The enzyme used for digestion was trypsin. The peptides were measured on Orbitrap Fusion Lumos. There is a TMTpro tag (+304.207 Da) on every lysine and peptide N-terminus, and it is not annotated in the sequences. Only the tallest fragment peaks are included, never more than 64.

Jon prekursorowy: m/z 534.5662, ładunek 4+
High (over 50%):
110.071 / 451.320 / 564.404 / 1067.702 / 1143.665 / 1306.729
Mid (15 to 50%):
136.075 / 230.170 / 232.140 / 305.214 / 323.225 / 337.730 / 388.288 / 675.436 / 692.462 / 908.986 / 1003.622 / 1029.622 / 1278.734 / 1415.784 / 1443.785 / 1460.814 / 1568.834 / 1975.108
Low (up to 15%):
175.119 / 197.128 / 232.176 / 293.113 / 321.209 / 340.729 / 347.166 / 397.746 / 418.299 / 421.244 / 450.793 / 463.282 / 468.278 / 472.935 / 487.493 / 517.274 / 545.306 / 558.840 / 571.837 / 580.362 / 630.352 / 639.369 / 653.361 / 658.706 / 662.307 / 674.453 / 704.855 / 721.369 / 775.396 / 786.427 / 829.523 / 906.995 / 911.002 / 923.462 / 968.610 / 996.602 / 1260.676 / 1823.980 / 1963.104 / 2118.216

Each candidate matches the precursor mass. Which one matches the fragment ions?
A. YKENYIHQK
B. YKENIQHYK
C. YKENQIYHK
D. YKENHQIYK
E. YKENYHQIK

Option: E; peptide: YKENYHQIK. The number of matched b and y ions is 7 for A, 5 for B, 5 for C, 5 for D and 11 for E.

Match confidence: 99%
Labelled peaks: 110.071 imm H; 136.075 imm Y; 305.214 intact tag; 450.793 b2²⁺; 451.320 y1; 468.278 b1; 545.306 y6-NH3²⁺; 564.404 y2; 674.453 y3-H2O; 675.436 y3-NH3; 692.462 y3; 786.427 b7²⁺; 829.523 y4; 1029.622 b3; 1143.665 b4; 1278.734 a5; 1306.729 b5; 1415.784 a6; 1443.785 b6